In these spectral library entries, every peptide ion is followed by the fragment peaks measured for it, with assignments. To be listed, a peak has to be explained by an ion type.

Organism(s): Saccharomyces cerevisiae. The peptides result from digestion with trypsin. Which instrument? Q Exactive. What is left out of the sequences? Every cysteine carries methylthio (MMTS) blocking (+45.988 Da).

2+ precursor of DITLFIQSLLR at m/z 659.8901
876.526  100.0 y7+;
201.123  79.0 a2+;
729.459  57.3 y6+;
312.154  50.7 b3-H2O+;
616.374  36.7 y5+;
229.117  32.9 b2+;
1090.657  32.7 y9+;
187.143  30.1 int(IT-CO);
330.164  27.2 b3+;
989.611  25.3 y8+;
425.238  17.2 b4-H2O+;
120.081  16.6 immonium F;
488.318  16.2 y4+;
215.138  16.1 int(IT);
175.118  13.5 y1+;
233.164  11.2 int(LF-CO);
443.250  7.9 b4+;
401.285  6.5 y3+;
288.202  6.4 y2+;
362.205  6.3 int(TLF);
261.159  5.6 int(LF);
599.350  4.2 y5-NH3+;
590.318  3.7 b5+;
197.128  3.7 int(IT-H2O);
101.071  3.5 immonium Q;
598.364  3.1 y5-H2O+;
302.170  1.7 a3+;
859.501  1.5 y7-NH3+;
389.217  1.3 int(FIQ);
572.305  1.3 b5-H2O+;
271.175  1.3 y2-NH3+;
712.429  1.3 y6-NH3+
Match confidence: 99%

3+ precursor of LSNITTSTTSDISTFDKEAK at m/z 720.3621
925.458  100.0 y8+;
315.165  99.7 b3+;
866.421  80.0 y16++;
200.139  62.1 y2-H2O+;
400.255  40.4 a4+;
1038.539  40.1 y9+;
201.123  39.9 b2+;
1341.649  38.8 y12+;
838.426  38.8 y7+;
297.155  37.5 b3-H2O+;
815.894  34.6 y15++;
1529.723  34.0 y14+;
218.149  32.2 y2+;
173.128  31.4 a2+;
1153.563  29.8 y10+;
373.171  28.1 int(DKE);
590.307  25.4 y5+;
765.369  16.1 y14++;
475.286  15.9 y4+;
737.379  15.6 y6+;
329.181  15.6 y3-H2O+;
428.249  10.4 b4+;
183.113  10.3 b2-H2O+;
347.191  9.1 y3+
Match confidence: 99%

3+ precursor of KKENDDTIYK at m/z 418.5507
129.102  100.0 b2++;
147.112  73.8 y1+;
136.075  46.8 immonium Y;
130.086  40.5 y1-NH3+;
258.143  30.8 int(KE);
310.175  26.2 y2+;
524.312  15.9 y4+;
88.040  13.1 immonium D;
102.055  7.1 immonium E;
87.056  6.2 immonium N;
215.140  5.4 int(TI);
831.385  5.1 b7+;
101.108  4.3 a1+;
187.145  4.0 int(TI-CO)
Match confidence: 99%